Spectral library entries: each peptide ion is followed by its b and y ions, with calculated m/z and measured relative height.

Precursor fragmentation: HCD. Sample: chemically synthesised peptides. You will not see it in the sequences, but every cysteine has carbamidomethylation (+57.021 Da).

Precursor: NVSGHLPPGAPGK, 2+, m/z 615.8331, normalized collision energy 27
147.113	55	y1
204.134	17	y2
214.119	139	b2
301.187	574	y3
358.172	11	b4
372.224	44	y4
429.246	9	y5
437.251	73	y9++
465.761	85	y10++
495.231	201	b5
509.277	450	y11++
526.298	85	y6
558.812	61	y12++
608.315	619	b6
623.351	999	y7
705.368	35	b7
736.435	137	y8
802.421	9	b8
859.442	13	b9
873.494	57	y9
930.479	478	b10
1017.548	267	y11
1084.553	33	b12

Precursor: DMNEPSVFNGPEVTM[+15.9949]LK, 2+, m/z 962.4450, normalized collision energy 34
147.113	503	y1
247.075	849	b2
260.197	494	y2
361.118	999	b3
407.232	316	y3
490.160	365	b4
508.280	844	y4
607.348	269	y5
717.869	155	y13++
833.444	390	y7
890.465	542	y8
1004.508	539	y9
1151.577	663	y10
1434.730	153	y13

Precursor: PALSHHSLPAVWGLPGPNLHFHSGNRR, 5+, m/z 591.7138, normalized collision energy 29
169.097	54	b2
175.119	28	y1
282.181	8	b3
314.171	2	b9+++
322.169	8	b6++
337.506	3	y8+++
337.851	2	b10+++
363.691	6	y6++
365.685	18	b7++
369.213	6	b4
413.215	30	y10+++
422.227	53	b8++
432.900	12	b12+++
437.226	15	y7++
445.566	85	y11+++
451.907	31	b13+++
464.573	33	y12+++
470.754	39	b9++
496.924	822	y13+++
505.755	24	y8++
506.272	311	b5
534.618	26	y14+++
553.626	4	y15+++
555.806	206	b11++
562.297	17	y9++
589.316	6	y5
615.652	5	y16+++
619.318	29	y10++
643.331	16	b6
648.846	33	b12++
667.845	108	y11++
677.357	530	b13++
696.356	150	y12++
704.705	5	y19+++
726.375	3	y6
730.363	15	b7
733.899	22	b14++
744.882	999	y13++
801.424	14	y14++
829.935	66	y15++
843.447	53	b8
922.974	21	y16++
972.509	4	y17++
1011.537	19	b10
1110.605	33	b11
1353.706	5	b13

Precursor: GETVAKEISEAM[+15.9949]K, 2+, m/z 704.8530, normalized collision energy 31
147.113	462	y1
187.071	386	b2
288.119	999	b3
294.148	426	y2
365.185	404	y3
387.187	345	b4
458.225	159	b5
476.244	137	y8++
494.228	163	y4
511.763	186	y9++
561.297	191	y10++
581.260	444	y5
586.320	44	b6
611.821	589	y11++
694.344	391	y6
715.362	339	b7
823.387	674	y7
828.446	281	b8
915.478	134	b9
951.482	659	y8
1022.519	835	y9
1044.521	277	b10
1115.558	175	b11
1121.587	188	y10
1222.635	52	y11
1262.593	62	b12